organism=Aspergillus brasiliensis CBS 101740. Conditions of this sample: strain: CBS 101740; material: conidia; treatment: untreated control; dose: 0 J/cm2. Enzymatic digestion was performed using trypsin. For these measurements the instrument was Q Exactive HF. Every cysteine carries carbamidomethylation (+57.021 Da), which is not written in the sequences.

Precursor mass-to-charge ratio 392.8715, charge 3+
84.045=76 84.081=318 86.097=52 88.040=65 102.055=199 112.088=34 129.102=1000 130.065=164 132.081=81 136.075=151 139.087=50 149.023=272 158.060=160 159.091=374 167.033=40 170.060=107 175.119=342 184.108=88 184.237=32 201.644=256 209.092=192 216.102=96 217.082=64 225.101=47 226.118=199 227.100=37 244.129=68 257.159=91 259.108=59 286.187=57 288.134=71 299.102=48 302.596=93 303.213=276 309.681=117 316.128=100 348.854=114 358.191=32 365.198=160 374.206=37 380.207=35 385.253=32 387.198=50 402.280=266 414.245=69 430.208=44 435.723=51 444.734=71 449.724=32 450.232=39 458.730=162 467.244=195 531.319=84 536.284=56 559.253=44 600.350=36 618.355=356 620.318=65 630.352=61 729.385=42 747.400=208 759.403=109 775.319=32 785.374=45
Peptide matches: {"DKWESEVKR": "99%"}
Formula: C51H81N15O17; Calculated monoisotopic mass: 1175.5935 Da; Precursor mass error: -0.7 ppm; Explained intensity: 56%; Bonds covered: 7 of 8; Source protein: linoleate 8R-lipoxygenase (ASPBRDRAFT_127895, A0A1L9UH05); Residues: 719-727; Species: Aspergillus brasiliensis
Peak labels: y1 175.119; y2 303.213; y3 402.280; y3^2 201.644; y4 531.319; y5 618.355; y5^2 309.681; y6 747.400; y6^2 374.206; y7^2 467.244; b2 244.129; b3 430.208; b4 559.253; b6 775.319; y2-17 286.187; y3-17 385.253; y4-18^2 257.159; y5-18 600.350; y6-18 729.385; y6-18^2 365.198; y7-17^2 458.730; b2-18 226.118; b2-17 227.100; a1 88.040; parent-17^3 387.198; int. ES 217.082; int. WE-28 288.134; int. WE 316.128; Imm-E-18 84.045; Imm-K-17 84.081; Imm-E 102.055; Imm-R-17 112.088; Imm-W 159.091